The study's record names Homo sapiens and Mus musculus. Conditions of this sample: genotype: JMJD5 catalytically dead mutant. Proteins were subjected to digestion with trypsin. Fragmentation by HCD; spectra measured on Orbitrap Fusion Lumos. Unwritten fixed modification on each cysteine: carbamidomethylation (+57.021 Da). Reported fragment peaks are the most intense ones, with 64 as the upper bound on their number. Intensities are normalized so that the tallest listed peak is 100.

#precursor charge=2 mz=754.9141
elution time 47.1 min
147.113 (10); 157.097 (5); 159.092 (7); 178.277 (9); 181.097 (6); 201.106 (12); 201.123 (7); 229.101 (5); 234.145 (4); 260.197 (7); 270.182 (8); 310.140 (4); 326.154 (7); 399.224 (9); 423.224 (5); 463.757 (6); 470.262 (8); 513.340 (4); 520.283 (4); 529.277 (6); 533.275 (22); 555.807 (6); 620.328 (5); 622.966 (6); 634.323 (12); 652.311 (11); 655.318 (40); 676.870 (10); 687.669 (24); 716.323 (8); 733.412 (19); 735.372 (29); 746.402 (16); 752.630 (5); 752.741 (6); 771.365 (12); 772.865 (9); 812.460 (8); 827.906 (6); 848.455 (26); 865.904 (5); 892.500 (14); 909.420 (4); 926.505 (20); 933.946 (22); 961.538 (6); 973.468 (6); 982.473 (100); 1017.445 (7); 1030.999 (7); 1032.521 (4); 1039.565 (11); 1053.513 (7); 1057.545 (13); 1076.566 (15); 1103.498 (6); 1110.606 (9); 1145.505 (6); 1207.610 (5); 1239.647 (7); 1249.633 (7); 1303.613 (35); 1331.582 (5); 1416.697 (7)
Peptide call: [Carbamyl]-LLEAFHNQGPVIK, 85%; alternatively none of these, 15%
Mods: carbamylation on the N-terminus | Error: -0.7 ppm | Backbone bonds with an ion: 9 of 12 | Protein match: Small ribosomal subunit protein uS7m (MRPS7, Q9Y2R9) | Protein positions: 209-221 | Protein's organism: Homo sapiens | Stretches of unproven order: H6-Q8, P10-V11
Labelled peaks: 147.11 = y1; 157.10 = b1; 260.20 = y2; 270.18 = b2; 399.22 = b3; 470.26 = b4; 513.34 = y5; 520.28 = y9(2+); 555.81 = y10(2+); 620.33 = y11(2+); 676.87 = y12(2+); 746.40 = precursor-17(2+); 892.50 = y8; 1039.57 = y9; 1053.51 = b9; 1110.61 = y10; 1239.65 = y11; 1249.63 = b11